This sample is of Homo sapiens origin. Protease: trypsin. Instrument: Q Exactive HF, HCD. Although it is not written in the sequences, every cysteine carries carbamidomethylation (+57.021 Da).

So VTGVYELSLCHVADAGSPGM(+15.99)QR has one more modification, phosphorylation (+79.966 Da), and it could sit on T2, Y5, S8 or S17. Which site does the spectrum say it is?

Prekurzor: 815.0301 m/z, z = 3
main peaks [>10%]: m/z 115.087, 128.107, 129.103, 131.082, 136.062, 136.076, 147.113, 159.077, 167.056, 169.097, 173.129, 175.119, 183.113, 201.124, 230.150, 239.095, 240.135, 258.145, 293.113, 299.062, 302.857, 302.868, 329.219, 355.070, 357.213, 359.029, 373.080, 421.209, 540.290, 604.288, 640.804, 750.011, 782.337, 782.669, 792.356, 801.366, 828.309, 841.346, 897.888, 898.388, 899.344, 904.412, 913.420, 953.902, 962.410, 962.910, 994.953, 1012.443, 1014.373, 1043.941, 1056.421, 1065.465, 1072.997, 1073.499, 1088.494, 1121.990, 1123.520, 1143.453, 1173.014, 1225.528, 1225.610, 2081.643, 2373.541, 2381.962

S17 fits y7 at 828.309, y8 at 899.344 and y9 at 1014.373; the alternative, S8, fails to. It is S17, and not Y5, that fits y15²⁺ at 841.346, y16²⁺ at 897.888 and y8 at 899.344. S17, not T2, is consistent with b2 at 201.124, b3 at 258.145 and y18²⁺ at 1043.941. Answer: S17 (VTGVYELSLCHVADAGS(+79.97)PGM(+15.99)QR).

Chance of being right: 99%
Annotation: 175.119 -> y1, 604.288 -> y5, 828.309 -> y7, 899.344 -> y8, 1014.373 -> y9, 841.346 -> y15²⁺, 897.888 -> y16²⁺, 962.410 -> y17²⁺, 1043.941 -> y18²⁺, 1121.990 -> y20²⁺, 201.124 -> b2, 258.145 -> b3, 357.213 -> b4, 540.290 -> y5-CH4SO, 801.366 -> y8-H3PO4, 792.356 -> y15-H3PO4²⁺, 913.420 -> y17-H3PO4²⁺, 953.902 -> y17-NH3²⁺, 994.953 -> y18-H3PO4²⁺, 1072.997 -> y20-H3PO4²⁺, 1123.520 -> y21-H3PO4²⁺, 183.113 -> b2-H2O, 240.135 -> b3-H2O, 173.129 -> a2, 230.150 -> a3, 329.219 -> a4, 131.082 -> int(TG-CO), 159.077 -> int(TG), 293.113 -> int(YE), 421.209 -> int(TGVY), 136.076 -> imm. Y, 898.388 -> y16²⁺ iso1, 962.910 -> y17²⁺ iso1